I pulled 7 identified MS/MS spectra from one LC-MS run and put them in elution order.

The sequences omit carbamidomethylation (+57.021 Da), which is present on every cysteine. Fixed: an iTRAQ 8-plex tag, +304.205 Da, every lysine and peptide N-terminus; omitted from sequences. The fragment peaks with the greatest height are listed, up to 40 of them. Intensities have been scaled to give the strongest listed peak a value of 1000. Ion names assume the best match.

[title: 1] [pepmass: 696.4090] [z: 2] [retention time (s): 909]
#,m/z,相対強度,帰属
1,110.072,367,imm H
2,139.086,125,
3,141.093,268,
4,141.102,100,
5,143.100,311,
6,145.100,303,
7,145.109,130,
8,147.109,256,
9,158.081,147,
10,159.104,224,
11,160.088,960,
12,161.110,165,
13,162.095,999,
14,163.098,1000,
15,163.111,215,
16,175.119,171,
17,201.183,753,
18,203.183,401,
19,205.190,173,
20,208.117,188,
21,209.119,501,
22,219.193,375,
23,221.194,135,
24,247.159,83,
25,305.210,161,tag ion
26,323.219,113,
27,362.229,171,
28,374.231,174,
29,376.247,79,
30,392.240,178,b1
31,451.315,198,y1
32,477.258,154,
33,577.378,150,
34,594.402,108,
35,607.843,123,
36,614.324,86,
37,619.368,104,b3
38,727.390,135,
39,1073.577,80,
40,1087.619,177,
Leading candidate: SINAGGHK
Probability: 90%
Competing matches: nothing close

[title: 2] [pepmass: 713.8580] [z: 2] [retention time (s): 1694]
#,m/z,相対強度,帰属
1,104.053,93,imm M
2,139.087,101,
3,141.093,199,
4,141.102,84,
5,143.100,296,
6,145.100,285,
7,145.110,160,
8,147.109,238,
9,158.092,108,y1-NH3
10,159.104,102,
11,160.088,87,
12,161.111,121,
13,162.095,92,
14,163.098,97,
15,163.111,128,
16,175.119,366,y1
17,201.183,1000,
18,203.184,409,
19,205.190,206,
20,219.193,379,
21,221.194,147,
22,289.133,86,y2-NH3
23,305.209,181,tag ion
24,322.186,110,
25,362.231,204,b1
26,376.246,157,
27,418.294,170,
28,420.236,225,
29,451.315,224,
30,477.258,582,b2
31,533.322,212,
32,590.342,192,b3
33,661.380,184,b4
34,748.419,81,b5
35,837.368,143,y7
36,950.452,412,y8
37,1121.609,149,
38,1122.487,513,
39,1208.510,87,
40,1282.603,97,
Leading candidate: GDIASQNMMR
Probability: 99%
Competing matches: nothing close

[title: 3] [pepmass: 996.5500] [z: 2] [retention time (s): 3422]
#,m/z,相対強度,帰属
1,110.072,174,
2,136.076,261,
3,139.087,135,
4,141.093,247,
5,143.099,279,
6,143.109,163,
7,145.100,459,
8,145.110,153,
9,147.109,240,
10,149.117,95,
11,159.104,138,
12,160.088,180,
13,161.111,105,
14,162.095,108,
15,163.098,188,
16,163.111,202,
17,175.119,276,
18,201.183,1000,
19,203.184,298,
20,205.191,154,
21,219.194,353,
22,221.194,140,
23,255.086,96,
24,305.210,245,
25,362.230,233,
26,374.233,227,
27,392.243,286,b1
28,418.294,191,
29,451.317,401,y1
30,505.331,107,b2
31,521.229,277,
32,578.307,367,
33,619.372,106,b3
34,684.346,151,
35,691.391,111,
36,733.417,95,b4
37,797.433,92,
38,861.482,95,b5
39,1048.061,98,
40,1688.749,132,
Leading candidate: SLNNQFASFIDK
Probability: 90%
Competing matches: nothing close

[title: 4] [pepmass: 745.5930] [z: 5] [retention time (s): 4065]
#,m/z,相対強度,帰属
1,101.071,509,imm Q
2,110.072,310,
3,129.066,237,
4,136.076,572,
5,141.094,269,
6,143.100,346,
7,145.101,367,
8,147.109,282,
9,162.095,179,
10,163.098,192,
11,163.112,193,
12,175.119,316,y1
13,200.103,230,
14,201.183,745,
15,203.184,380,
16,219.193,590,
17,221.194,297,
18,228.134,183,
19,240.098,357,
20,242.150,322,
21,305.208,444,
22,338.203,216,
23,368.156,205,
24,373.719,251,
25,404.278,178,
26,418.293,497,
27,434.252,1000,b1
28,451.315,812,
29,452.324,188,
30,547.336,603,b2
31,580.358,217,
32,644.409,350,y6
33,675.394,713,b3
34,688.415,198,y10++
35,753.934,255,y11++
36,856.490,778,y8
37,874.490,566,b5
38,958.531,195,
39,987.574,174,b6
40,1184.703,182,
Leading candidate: ELQAQLQEQQVQVEM[Oxidation]DMSKPDLTAALR
Probability: 85%
Competing matches: ELQAQLQEQQVQVEMDM[Oxidation]SKPDLTAALR [5%]
The site of the modification is ambiguous.

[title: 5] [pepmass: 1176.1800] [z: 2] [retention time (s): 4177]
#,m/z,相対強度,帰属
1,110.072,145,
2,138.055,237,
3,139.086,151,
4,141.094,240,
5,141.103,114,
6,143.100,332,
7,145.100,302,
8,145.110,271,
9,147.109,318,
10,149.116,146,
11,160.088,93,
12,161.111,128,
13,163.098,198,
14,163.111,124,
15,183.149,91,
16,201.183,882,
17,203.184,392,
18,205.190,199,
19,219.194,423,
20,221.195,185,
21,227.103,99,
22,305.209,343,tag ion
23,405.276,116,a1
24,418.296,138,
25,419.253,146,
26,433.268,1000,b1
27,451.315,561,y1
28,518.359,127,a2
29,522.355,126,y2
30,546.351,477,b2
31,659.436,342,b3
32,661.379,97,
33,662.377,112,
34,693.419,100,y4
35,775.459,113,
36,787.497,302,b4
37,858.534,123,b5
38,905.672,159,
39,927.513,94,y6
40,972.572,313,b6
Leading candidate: QLLQANPILESFGNAK
Probability: 99%
Competing matches: nothing close

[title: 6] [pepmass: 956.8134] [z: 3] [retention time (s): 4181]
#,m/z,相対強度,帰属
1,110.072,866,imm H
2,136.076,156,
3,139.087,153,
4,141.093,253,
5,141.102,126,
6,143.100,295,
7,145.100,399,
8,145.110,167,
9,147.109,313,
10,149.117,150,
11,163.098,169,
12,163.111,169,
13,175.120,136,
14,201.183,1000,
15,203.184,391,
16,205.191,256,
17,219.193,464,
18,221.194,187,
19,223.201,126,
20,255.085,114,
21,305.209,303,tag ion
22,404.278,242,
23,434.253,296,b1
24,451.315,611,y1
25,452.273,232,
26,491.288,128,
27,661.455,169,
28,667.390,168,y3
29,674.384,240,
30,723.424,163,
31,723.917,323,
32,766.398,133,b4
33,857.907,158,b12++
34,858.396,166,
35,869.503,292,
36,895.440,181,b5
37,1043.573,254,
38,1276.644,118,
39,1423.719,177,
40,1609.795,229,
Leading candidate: EFNAETFTFHADICTLSEK
Probability: 90%
Competing matches: nothing close

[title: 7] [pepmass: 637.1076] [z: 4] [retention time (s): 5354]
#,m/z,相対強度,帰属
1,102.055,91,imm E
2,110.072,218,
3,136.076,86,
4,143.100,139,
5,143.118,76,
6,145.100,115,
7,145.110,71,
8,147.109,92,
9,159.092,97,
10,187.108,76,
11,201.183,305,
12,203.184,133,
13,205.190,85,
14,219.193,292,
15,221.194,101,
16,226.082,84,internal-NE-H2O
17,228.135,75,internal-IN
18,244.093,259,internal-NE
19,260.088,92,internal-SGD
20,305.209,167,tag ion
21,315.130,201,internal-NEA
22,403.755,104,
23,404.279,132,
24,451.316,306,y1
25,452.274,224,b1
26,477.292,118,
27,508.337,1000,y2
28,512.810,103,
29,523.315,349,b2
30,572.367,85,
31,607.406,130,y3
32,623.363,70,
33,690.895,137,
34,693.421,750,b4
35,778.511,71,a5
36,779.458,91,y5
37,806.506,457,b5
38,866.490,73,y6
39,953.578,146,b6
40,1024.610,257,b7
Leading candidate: FALGIFAINEAVESGDVGK
Probability: 99%
Competing matches: nothing close

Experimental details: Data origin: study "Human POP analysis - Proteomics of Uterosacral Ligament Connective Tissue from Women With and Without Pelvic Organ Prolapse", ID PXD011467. This one is from Homo sapiens. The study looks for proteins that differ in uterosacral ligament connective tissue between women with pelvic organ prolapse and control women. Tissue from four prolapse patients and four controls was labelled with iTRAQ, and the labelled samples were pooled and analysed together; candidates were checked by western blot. Sample conditions: material: uterosacral ligament connective tissue. Cleaved with trypsin. Source instrument: Q Exactive.